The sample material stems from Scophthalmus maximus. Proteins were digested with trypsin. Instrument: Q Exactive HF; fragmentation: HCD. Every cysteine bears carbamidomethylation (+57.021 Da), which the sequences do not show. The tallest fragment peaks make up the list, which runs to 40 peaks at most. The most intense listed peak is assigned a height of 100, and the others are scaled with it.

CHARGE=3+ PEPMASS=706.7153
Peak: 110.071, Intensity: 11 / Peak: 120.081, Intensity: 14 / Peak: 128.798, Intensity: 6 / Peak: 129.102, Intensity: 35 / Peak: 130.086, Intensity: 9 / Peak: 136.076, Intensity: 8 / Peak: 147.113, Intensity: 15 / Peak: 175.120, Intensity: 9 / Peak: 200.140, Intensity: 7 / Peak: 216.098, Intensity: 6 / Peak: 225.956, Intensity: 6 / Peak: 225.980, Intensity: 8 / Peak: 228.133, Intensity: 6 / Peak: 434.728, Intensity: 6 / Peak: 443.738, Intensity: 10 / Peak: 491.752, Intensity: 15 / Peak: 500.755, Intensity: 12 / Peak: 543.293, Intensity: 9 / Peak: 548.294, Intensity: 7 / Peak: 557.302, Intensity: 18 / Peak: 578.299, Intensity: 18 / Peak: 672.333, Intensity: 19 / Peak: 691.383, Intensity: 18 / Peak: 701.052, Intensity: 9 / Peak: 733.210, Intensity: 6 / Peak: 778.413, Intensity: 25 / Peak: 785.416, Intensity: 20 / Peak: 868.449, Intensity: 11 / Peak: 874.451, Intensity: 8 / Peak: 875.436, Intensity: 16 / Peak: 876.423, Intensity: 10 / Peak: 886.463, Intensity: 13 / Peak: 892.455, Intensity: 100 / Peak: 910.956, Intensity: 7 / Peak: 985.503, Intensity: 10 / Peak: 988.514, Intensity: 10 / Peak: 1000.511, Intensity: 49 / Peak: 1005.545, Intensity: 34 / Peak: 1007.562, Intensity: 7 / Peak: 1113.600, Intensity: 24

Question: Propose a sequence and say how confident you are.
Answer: KAQGTGELTNLLNSICTAVK - 0.99

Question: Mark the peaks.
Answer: y1-18 at 129.102, y1-17 at 130.086, y1 at 147.113, b2 at 200.140, int(TN) at 216.098, int(NL) at 228.133, b9-18^2 at 434.728, b9^2 at 443.738, b10-18^2 at 491.752, b10^2 at 500.755, b6 at 543.293, b11-18^2 at 548.294, b11^2 at 557.302, y5 at 578.299, b7 at 672.333, y6 at 691.383, y7 at 778.413, b8 at 785.416, b9-18 at 868.449, y8-18 at 874.451, y8-17 at 875.436, b9 at 886.463, y8 at 892.455, y9-17 at 988.514, b10 at 1000.511, y9 at 1005.545, b11 at 1113.600

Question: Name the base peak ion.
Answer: Identity of m/z 892.455: y8 - the last 8 residues (NSICTAVK), charge 1+.